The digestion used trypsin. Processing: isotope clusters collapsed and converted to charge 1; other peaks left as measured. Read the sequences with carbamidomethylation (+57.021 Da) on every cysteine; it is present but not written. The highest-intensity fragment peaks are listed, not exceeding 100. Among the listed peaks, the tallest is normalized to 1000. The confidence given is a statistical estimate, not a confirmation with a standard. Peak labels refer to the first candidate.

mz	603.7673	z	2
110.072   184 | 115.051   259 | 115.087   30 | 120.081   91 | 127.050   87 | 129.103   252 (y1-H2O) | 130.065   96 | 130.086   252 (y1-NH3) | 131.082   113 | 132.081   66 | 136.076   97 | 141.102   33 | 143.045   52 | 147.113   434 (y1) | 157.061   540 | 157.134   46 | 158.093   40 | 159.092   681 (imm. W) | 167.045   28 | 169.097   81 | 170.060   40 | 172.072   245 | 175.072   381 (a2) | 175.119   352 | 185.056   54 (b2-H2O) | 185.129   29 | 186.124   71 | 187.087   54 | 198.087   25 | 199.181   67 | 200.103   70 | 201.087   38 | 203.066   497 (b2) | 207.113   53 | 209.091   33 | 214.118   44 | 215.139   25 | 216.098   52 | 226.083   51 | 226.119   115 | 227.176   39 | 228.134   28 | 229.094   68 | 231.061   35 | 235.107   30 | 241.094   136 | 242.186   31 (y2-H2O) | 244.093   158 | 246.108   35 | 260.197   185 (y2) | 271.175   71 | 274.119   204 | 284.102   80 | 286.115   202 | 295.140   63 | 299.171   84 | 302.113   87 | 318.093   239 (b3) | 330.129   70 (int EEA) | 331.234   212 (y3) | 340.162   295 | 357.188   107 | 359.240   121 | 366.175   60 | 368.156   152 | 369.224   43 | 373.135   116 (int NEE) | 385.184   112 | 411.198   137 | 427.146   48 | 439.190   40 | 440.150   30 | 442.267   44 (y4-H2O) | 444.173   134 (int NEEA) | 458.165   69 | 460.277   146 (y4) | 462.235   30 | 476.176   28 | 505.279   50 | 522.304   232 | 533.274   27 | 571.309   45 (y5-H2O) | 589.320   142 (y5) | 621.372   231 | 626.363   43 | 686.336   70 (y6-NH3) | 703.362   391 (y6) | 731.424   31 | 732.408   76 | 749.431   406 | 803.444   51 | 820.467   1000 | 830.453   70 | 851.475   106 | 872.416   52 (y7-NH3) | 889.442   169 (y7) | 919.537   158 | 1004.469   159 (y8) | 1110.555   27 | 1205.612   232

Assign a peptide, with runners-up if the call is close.
SDDWNEEALK - 99%

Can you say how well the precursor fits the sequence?
By calculation the m/z is 603.7673, which means an error of 0.0 ppm.

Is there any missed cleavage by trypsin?
There are none.